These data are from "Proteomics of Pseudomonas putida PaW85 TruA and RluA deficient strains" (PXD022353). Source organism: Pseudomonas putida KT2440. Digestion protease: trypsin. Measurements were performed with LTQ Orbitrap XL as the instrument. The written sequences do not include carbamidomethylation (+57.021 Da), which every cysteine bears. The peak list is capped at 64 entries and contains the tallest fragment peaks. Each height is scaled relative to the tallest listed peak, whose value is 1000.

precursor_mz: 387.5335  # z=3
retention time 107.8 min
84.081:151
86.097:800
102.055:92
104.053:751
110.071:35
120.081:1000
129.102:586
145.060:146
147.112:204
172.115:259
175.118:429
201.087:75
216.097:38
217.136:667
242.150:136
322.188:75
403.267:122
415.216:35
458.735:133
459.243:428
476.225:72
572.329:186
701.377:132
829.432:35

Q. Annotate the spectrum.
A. F immonium (120.081); L/I immonium (86.097); M immonium (104.053); a2 (217.136); y1 (175.118); y3 (459.243); y4 (572.329); internal-SG (145.060); y8^2 (458.735); y5 (701.377); E immonium (102.055); y2 (322.188); internal-AE (201.087); internal-SGA (216.097); y7 (829.432); H immonium (110.071); y7^2 (415.216)

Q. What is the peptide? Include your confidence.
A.
  MLSGAEIHFR - very high, 99%

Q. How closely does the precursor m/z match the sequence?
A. Calculation gives m/z 387.5342, hence an error of -1.8 ppm.

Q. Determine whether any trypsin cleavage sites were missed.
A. Zero missed sites.

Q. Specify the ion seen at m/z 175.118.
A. m/z 175.118 corresponds to y1, i.e. the last residue (R), charge 1+.